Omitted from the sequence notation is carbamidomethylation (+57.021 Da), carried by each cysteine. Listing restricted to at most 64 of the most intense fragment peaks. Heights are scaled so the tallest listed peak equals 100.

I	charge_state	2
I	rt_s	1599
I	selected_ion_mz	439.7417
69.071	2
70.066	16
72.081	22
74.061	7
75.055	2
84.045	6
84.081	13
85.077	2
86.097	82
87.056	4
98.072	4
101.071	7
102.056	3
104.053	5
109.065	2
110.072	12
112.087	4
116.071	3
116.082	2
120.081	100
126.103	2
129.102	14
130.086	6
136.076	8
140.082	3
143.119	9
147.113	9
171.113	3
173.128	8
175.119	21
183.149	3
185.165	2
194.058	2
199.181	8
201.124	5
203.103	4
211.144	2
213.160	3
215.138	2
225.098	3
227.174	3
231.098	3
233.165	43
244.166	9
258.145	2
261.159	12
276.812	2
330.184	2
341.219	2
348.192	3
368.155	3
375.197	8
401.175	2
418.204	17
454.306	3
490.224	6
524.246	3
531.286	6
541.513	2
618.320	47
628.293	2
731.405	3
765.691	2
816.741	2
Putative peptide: FLSLGADR - 99%
Monoisotopic mass: 877.4658 Da; Cleavages seen: 5 of 7; Protein match: Deoxyribose-phosphate aldolase (deoC, B0MET2); Taxon: Anaerostipes caccae; Neutral mass: 877.469 Da; Order not fixed by the main ion series: G5-D7
Fragment ions:
120.081 imm F
86.097 imm L/I
618.320 y6+
233.165 a2+
175.119 y1+
418.204 y4+
261.159 b2+
143.119 int(LG-CO)
173.128 int(LS-CO)
531.286 y5+
201.124 int(LS)
112.087 imm R-NH3
348.192 b3+
731.405 y7+
171.113 int(LG)
330.184 b3-H2O+
258.145 int(SLG)
401.175 y4-NH3+

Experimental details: Species listed for the study: Anaerostipes caccae and Pseudoramibacter alactolyticus. Recorded for this sample: material: cells; time: mid-exponential phase. Enzyme: trypsin. Run on Q Exactive, fragmented with HCD.